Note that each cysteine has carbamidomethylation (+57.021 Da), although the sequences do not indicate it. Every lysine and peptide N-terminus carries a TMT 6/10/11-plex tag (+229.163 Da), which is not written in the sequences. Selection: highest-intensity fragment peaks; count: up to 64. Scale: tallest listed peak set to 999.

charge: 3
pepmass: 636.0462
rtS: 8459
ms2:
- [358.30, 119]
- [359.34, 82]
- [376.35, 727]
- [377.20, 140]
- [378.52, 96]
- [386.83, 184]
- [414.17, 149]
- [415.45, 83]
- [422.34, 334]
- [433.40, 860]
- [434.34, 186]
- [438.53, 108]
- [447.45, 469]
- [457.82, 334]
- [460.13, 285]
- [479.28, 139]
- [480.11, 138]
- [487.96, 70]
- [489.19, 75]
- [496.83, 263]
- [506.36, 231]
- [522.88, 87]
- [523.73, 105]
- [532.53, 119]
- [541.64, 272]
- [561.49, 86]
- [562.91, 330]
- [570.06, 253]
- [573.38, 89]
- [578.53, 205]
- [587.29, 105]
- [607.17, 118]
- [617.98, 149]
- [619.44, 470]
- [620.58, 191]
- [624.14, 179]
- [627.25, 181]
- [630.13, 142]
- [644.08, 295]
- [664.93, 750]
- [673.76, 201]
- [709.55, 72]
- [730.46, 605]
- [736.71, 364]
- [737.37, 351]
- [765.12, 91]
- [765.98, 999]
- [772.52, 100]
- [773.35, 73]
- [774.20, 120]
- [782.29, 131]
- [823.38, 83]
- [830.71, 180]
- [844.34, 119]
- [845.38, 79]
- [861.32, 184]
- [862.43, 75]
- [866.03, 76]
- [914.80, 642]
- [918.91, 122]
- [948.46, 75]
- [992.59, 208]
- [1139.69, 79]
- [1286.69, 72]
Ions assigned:
| m/z | ion |
|---|---|
| 376.35 | y1 |
| 447.45 | y2 |
| 578.53 | y3 |
| 992.59 | y7 |
| 496.83 | y7++ |
| 772.52 | b6 |
| 422.34 | b7++ |
| 914.80 | b8 |
| 457.82 | b8++ |
| 506.36 | b9++ |
| 562.91 | b10++ |
| 664.93 | b12++ |
| 730.46 | b13++ |
| 765.98 | b14++ |
| 561.49 | y3-NH3 |
| 487.96 | y7-H2O++ |
| 532.53 | y8++ or a4 |
| 377.20 | y1 iso1 |
Proposed peptides:
1) SVSGLVAAPLFGMAK (high, 99%)
Mods: only the fixed ones; Chemical formula: C82[13C]8H150N18[15N]2O22S; Calculated monoisotopic mass: 1905.1163 Da; Precursor mass error: +0.2 ppm; Bonds covered: 8 of 14; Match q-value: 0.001; Protein: Narbonolide/10-deoxymethynolide synthase PikA1 (PAPYR_8948, A0ABQ8U9J5); Protein positions: 4646-4660; Taxon: Paratrimastix pyriformis; Peptide ends: one end was not made by the enzyme

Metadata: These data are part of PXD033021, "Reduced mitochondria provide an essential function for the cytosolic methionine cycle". Taxonomy: Paratrimastix pyriformis. Recorded for this sample: material: cells; tmt channels: differential centrifugation subcellular fractions (LOPIT). Cleavage enzyme: trypsin. Which instrument and fragmentation? Orbitrap Fusion and CID. Low-resolution MS/MS; allow 0.5 m/z on fragment masses.